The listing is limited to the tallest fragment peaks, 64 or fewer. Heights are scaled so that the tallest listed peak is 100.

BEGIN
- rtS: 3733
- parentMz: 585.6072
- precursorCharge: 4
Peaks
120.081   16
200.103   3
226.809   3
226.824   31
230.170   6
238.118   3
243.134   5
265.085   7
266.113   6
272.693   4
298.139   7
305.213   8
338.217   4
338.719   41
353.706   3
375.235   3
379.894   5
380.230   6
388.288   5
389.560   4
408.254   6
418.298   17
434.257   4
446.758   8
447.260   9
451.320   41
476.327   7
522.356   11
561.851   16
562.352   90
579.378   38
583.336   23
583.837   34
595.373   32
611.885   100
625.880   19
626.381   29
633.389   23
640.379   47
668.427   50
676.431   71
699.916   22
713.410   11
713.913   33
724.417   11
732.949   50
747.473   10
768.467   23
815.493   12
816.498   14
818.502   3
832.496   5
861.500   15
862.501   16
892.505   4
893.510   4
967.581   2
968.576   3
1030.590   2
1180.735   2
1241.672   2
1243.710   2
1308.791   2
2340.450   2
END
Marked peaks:
y1+ 451.32
y2+ 522.36
y3+ 579.38
y4+ 676.43
y4++ 338.72
b1+ 418.30
b3++ 476.33
b5++ 562.35
b6++ 611.89
b7++ 668.43
b8++ 732.95
b9++ 768.47
b10++ 832.50
AQ internal 200.10
LE internal 243.13
tag ion 305.21
Top hit: [TMTpro]-LTK[TMTpro]GDVLEAQPGAK[TMTpro]
Chance of being right: 90%
Formula: C86[13C]21H182N20[15N]6O30
Mass error: -1.9 ppm

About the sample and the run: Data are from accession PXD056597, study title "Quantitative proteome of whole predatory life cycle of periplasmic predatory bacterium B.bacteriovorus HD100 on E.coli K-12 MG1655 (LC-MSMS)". Species of origin: Bdellovibrio bacteriovorus HD100. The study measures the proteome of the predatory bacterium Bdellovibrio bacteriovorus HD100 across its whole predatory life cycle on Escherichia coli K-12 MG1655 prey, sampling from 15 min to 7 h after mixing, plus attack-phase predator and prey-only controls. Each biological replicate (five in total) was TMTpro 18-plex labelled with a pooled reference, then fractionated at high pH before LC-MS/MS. Sample details: strain: HD100 and K-12 MG1655; material: cell pellet; genotype: wild type; medium: Ca/HEPES buffer. Digestion enzyme: trypsin. Instrument for these spectra: Orbitrap Fusion Lumos.